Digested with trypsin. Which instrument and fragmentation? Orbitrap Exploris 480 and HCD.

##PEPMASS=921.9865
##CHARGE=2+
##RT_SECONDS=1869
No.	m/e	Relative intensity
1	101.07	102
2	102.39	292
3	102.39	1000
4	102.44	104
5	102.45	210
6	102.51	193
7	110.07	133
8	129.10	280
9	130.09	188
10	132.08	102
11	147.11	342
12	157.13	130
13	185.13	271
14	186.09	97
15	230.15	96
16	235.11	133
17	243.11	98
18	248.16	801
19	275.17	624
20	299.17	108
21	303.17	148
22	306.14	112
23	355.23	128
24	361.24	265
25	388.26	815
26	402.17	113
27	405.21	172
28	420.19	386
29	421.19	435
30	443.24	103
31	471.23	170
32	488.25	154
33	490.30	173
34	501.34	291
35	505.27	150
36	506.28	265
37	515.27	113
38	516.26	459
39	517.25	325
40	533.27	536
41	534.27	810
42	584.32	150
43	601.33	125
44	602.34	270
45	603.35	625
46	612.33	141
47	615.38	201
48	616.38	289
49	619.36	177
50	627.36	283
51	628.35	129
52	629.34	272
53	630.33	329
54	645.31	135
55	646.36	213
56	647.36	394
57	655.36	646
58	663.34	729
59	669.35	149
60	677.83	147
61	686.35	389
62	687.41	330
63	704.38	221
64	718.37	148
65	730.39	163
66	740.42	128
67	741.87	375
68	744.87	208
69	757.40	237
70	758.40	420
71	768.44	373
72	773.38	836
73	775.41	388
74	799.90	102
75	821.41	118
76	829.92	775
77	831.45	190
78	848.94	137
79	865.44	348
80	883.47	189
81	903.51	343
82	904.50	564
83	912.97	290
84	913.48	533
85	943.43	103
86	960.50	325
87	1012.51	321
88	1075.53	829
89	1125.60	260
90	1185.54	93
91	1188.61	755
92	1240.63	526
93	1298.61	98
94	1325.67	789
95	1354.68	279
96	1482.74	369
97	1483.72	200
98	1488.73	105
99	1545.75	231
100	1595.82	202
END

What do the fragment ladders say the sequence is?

The 2+ precursor ion, m/z 921.9865, has neutral mass 1841.958 Da.

The y series is read from the C-terminus and starts from water plus a proton (19.018):
y1 147.11: +128.09 = K
y2 248.16: +101.05 = T
y3 361.24: +113.08 = L/I
y5 603.35: +242.11 = a gap that could be E + L/I, or N + Q
y6 718.37: +115.02 = D
y7 831.45: +113.08 = L/I
y8 960.50: +129.05 = E
y9 1075.53: +115.03 = D
y10 1188.61: +113.08 = L/I
y11 1325.67: +137.06 = H
y12 1488.73: +163.06 = Y
y13 1545.75: +57.02 = G
Between the last y ion and the whole peptide (MH+): 297.22 = an unresolved gap

Beginning at a proton (1.007), read the b ions from the N-terminus:
b2 185.13: +184.12 = a gap that could be A + L/I
b4 355.23: +170.10 = a gap that could be A + V, or G + L/I
b6 655.36: +300.13 = a gap that could be H + Y, or N + W
b7 768.44: +113.08 = L/I
b8 883.47: +115.03 = D
b9 1012.51: +129.04 = E
b10 1125.60: +113.09 = L/I
b11 1240.63: +115.03 = D
b12 1354.68: +114.05 = N
b13 1482.74: +128.06 = Q
b14 1595.82: +113.08 = L/I
Subtracting water and the last b ion from MH+: 229.14 = a gap that could be K + T

b 185.13 plus y 1545.75 differs from the neutral mass plus two protons by 113.09 = L/I

Partial sequence: <184.12>LGYHLDELDNQLTK. L stands for leucine or isoleucine, which have the same mass.

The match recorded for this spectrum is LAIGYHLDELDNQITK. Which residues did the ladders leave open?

184.12 Da is LA, whose residues add up to 184.121.
The whole peptide comes to 1841.952 Da, against 1841.958 measured.

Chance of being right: 99%
Fragment matches: 101.07 -> immonium Q; 110.07 -> immonium H; 129.10 -> y1-H2O; 130.09 -> y1-NH3; 147.11 -> y1; 157.13 -> a2; 185.13 -> b2; 230.15 -> y2-H2O; 243.11 -> internal NQ; 248.16 -> y2; 355.23 -> b4; 361.24 -> y3; 405.21 -> internal AIGY; 603.35 -> y5; 627.36 -> a6; 655.36 -> b6; 663.34 -> y11^2; 677.83 -> b12^2; 718.37 -> y6; 741.87 -> b13^2; 744.87 -> y12^2; 768.44 -> b7; 773.38 -> y13^2; 821.41 -> y14-NH3^2; 829.92 -> y14^2; 831.45 -> y7; 848.94 -> b15^2; 865.44 -> y15^2; 883.47 -> b8; 912.97 -> p-H2O^2; 913.48 -> p-NH3^2; 960.50 -> y8; 1012.51 -> b9; 1075.53 -> y9; 1125.60 -> b10; 1188.61 -> y10; 1240.63 -> b11; 1325.67 -> y11; 1354.68 -> b12; 1482.74 -> b13; 1488.73 -> y12; 1545.75 -> y13; 1595.82 -> b14